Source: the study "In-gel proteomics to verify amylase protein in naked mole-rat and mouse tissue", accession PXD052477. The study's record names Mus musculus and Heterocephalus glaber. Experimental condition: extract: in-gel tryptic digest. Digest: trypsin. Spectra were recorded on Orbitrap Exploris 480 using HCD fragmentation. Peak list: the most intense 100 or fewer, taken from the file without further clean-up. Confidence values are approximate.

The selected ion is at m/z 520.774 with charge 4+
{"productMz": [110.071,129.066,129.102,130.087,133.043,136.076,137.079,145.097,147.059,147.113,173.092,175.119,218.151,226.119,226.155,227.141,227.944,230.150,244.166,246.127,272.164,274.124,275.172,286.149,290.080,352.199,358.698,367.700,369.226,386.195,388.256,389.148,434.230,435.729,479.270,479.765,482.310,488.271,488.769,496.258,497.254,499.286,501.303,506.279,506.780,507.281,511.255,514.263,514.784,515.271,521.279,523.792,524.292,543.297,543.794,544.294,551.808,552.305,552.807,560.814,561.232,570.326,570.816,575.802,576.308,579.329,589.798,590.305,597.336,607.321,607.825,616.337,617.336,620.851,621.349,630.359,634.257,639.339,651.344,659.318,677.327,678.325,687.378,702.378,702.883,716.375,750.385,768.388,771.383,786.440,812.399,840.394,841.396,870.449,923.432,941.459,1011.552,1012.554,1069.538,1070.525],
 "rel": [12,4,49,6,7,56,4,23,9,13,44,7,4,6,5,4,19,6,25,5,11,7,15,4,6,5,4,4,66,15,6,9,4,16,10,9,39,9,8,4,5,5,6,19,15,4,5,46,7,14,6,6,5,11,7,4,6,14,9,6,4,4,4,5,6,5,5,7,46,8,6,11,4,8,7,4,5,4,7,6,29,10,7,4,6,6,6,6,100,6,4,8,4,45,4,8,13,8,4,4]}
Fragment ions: 147.113 y1+ +K, 244.166 y2+ +P, 501.303 y4+ +KE, 616.337 y5+ +D, 786.440 y7+ +GL, 1011.552 y9+ +PQ, 506.279 y9++, 570.326 y10++ +K, 620.851 y11++ +T, 702.378 y12++ +Y, 286.149 b2+ +ER, 514.263 b4+ +LD, 677.327 b5+ +Y, 840.394 b6+ +Y, 1069.538 b8+ +TK, 129.102 y1-H2O+, 130.087 y1-NH3+, 226.155 y2-H2O+, 227.141 y2-NH3+, 496.258 b4-H2O+, 659.318 b5-H2O+, 923.432 b7-H2O+, 812.399 a6+, 511.255 PQGLD internal, 136.076 Imm-Y, 137.079 Imm-Y isotope, 506.780 y9++ isotope, 507.281 y9++ 2nd isotope, 617.336 y5+ isotope, 621.349 y11++ isotope, 678.325 b5+ isotope, 702.883 y12++ isotope, 841.396 b6+ isotope, 1012.554 y9+ isotope
Best candidate: ERLDYYTKPQGLDKEPK [secure]
Molecular formula: C93H146N24O30
Cleavages seen: 11 of 16
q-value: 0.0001
From protein: Ankyrin repeat and MYND domain-containing protein 2 (Ankmy2, Q3TPE9)
Protein positions: 139-155
Protein's organism: Mus musculus
Observed mass: 2079.067 Da
Likely interfering peptide: TAIC[Carbamidomethyl]DIPPR, charge 2, m/z 521.77; its peaks: 173.092 b2+, 175.119 y1+, 369.226 y3+, 482.310 y4+, 561.232 b5+, 597.336 y5+, 870.449 y7+